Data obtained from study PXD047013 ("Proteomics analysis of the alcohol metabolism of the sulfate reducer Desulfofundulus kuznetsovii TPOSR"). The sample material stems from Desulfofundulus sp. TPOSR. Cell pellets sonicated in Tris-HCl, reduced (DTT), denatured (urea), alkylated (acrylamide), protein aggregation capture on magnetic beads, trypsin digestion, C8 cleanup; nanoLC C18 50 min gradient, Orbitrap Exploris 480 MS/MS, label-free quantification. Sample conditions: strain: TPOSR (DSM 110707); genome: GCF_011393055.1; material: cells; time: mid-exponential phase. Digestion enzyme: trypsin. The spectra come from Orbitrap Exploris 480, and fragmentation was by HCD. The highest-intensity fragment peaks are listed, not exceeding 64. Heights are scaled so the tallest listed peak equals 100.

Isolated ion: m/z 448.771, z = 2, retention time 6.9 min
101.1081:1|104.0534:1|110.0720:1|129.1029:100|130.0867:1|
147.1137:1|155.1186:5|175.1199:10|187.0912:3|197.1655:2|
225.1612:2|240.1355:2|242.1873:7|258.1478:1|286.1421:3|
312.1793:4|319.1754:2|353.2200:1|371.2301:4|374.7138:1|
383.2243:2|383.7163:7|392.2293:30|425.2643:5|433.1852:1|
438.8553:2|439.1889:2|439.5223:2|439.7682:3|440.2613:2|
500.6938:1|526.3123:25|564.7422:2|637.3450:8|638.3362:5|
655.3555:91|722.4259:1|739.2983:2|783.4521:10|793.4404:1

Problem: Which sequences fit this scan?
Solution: LKETLHR
Conf.: firm

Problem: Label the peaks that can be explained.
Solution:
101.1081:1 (imm(K))|104.0534:1 (unassigned)|110.0720:1 (imm(H))|129.1029:100 (unassigned)|130.0867:1 (unassigned)|
147.1137:1 (unassigned)|155.1186:5 (unassigned)|175.1199:10 (y1)|187.0912:3 (unassigned)|197.1655:2 (unassigned)|
225.1612:2 (b2-17)|240.1355:2 (internal-KE-18)|242.1873:7 (b2)|258.1478:1 (internal-KE)|286.1421:3 (unassigned)|
312.1793:4 (y2)|319.1754:2 (y5-18^2)|353.2200:1 (b3-18)|371.2301:4 (b3)|374.7138:1 (unassigned)|
383.2243:2 (y6-18^2)|383.7163:7 (y6-17^2)|392.2293:30 (y6^2)|425.2643:5 (y3)|433.1852:1 (unassigned)|
438.8553:2 (unassigned)|439.1889:2 (unassigned)|439.5223:2 (unassigned)|439.7682:3 (precursor-18^2)|440.2613:2 (precursor-17^2)|
500.6938:1 (unassigned)|526.3123:25 (y4)|564.7422:2 (unassigned)|637.3450:8 (y5-18)|638.3362:5 (unassigned)|
655.3555:91 (y5)|722.4259:1 (b6)|739.2983:2 (unassigned)|783.4521:10 (y6)|793.4404:1 (unassigned)

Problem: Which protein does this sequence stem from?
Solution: Phenylacetate-coenzyme A ligase (GFC01_10480, A0A6N7IT34, Desulfofundulus thermobenzoicus), residues 23 to 29; it is shared, with other genes numbering 1.

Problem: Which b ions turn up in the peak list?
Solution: b2, b3 and b6.